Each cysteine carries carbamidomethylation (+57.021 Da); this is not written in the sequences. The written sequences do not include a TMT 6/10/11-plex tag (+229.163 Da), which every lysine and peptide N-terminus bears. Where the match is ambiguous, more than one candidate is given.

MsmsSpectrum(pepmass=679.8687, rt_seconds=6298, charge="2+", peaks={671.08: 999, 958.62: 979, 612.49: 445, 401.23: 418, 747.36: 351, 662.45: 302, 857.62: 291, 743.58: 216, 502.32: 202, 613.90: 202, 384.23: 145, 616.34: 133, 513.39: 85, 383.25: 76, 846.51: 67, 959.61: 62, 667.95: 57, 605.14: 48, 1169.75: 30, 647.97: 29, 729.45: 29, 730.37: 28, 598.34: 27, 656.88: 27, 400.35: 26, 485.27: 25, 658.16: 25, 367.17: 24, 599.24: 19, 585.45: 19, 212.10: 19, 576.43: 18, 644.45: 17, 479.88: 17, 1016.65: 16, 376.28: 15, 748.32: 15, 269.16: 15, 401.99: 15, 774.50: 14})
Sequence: GILVMNTPNGN [confident, 99%]
Molecular formula: C55[13C]4H100N15[15N]O18S
Theoretical neutral mass: 1357.7227 Da
Error: +0.1 ppm
Matched intensity: 82%
Cleavages seen: 7 of 10
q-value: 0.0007
Protein: D-3-phosphoglycerate dehydrogenase (PHGDH, O43175)
Residues: 92-102
Termini: one end was not made by the enzyme
Order taken from the database: G1-I2, P8-N9, G10-N11
Identified fragments: 671.08 = prec-H2O++, 958.62 = b7+, 612.49 = b4+, 401.23 = y4+, 747.36 = y7+, 857.62 = b6+, 743.58 = b5+, 502.32 = y5+, 384.23 = y4-NH3+, 616.34 = y6+, 513.39 = b3+, 383.25 = y4-H2O+, 846.51 = y8+, 1169.75 = b9+, 729.45 = y7-H2O+, 598.34 = y6-H2O+, 400.35 = b2+, 485.27 = y5-NH3+, 748.32 = y7+ isotope

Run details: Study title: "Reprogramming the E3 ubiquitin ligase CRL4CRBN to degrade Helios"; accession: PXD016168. The analysed material came from Homo sapiens. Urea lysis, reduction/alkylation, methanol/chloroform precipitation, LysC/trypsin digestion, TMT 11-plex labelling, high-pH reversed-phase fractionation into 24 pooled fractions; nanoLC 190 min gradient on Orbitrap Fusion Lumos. Experimental condition: run type: fraction series; strain: Jurkat; material: cells; health: T-cell acute lymphoblastic leukemia cell line; time: 4 hours; tmt channels: vehicle (DMSO) x3, ALV1 1 µM, ALV2 1 µM; fraction: 16. enzyme=trypsin. For these measurements the instrument was Orbitrap Fusion Lumos and fragmentation was done by CID. Expect fragment mass errors of up to 0.5 m/z.